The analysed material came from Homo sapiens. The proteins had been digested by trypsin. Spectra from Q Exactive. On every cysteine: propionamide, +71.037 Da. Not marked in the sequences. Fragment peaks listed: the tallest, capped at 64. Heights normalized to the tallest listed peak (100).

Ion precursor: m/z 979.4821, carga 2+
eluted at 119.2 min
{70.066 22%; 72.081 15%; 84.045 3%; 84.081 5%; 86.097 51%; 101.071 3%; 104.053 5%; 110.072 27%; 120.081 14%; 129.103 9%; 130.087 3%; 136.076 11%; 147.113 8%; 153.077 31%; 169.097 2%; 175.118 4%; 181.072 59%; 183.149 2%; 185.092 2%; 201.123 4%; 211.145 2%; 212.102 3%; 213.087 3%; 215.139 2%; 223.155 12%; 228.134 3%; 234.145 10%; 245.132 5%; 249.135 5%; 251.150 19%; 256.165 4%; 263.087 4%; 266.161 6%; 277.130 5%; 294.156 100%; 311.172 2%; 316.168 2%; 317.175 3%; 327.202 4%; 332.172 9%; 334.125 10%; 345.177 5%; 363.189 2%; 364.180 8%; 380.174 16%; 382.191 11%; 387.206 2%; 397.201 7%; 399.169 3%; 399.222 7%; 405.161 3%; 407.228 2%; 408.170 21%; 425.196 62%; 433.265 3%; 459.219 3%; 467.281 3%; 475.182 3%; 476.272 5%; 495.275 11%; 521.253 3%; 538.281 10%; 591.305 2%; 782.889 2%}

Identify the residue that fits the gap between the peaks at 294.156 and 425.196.
For a gap of 131.040, the match is methionine (M), with residue mass 131.040.

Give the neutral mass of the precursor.
1956.950 Da, the result of (m/z minus 1.00728) times 2.

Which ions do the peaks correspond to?
147.113 = y1, 234.145 = y2, 363.189 = y3, 476.272 = y4, 181.072 = b1, 294.156 = b2, 425.196 = b3, 538.281 = b4, 129.103 = y1-H2O, 130.087 = y1-NH3, 345.177 = y3-H2O, 153.077 = a1, 266.161 = a2, 397.201 = a3, 183.149 = int. LP-CO, 185.092 = int. PD-CO, 211.145 = int. LP, 213.087 = int. PD, 245.132 = int. LM, 475.182 = int. PDFD, 70.066 = Imm-P, 84.045 = Imm-E-H2O, 84.081 = Imm-K-NH3, 86.097 = Imm-L/I, 104.053 = Imm-M, 110.072 = Imm-H, 120.081 = Imm-F

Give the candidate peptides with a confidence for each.
[Carbamyl]-HLMLPDFDLLEDIESK
Confidence in the match: probable, 90%
Other candidates: none found

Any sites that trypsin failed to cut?
No missed cleavages.

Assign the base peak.
The signal at m/z 294.156 corresponds to b2, namely the first 2 residues (HL), charge 1+.